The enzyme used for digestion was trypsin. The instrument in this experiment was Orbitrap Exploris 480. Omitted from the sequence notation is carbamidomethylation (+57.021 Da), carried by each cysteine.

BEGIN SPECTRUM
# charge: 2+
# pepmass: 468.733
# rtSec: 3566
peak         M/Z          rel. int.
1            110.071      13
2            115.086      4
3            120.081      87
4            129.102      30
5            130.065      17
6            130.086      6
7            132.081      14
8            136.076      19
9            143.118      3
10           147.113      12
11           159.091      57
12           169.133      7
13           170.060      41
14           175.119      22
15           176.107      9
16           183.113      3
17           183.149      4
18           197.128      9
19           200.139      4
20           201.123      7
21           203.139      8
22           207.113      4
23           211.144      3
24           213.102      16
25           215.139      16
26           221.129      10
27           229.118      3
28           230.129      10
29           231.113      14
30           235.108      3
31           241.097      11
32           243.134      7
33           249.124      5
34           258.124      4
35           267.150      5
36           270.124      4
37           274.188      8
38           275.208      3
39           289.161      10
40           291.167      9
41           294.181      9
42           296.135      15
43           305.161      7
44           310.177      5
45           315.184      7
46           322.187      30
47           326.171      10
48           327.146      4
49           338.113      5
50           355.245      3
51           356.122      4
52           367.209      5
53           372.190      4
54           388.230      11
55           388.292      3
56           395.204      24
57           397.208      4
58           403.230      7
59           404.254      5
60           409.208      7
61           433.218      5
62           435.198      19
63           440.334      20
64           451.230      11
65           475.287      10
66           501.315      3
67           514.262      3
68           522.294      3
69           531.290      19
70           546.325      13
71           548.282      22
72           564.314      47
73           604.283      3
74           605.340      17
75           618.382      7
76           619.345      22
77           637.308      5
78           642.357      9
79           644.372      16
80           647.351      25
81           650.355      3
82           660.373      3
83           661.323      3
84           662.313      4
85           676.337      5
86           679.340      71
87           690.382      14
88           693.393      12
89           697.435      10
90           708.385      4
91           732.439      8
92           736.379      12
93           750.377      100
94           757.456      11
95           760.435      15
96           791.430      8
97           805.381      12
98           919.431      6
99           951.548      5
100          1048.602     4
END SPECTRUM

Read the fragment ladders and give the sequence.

Charge 2+ and m/z 468.733 put the neutral mass of the precursor at 935.451 Da.

y series, C-terminal residue first, counted from water plus a proton (19.018):
y1 175.119: +156.101 = R
y2 322.187: +147.068 = F
y3 451.230: +129.043 = E
y4 564.314: +113.084 = L/I
y5 679.340: +115.026 = D
y6 750.377: +71.037 = A
The gap from the last y ion to the whole peptide (MH+) is 186.08, which corresponds to W

The matched peptide is WADLEFR, calculated mass 935.450 Da. The mass differences alone cannot distinguish L from I.

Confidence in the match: 0.99
Peak labels: y1 at 175.119, y2 at 322.187, y3 at 451.230, y4 at 564.314, y5 at 679.340, y6 at 750.377, b2 at 258.124, y2-NH3 at 305.161, y3-H2O at 433.218, y5-H2O at 661.323, y5-NH3 at 662.313, a2 at 230.129, imm F at 120.081, imm W at 159.091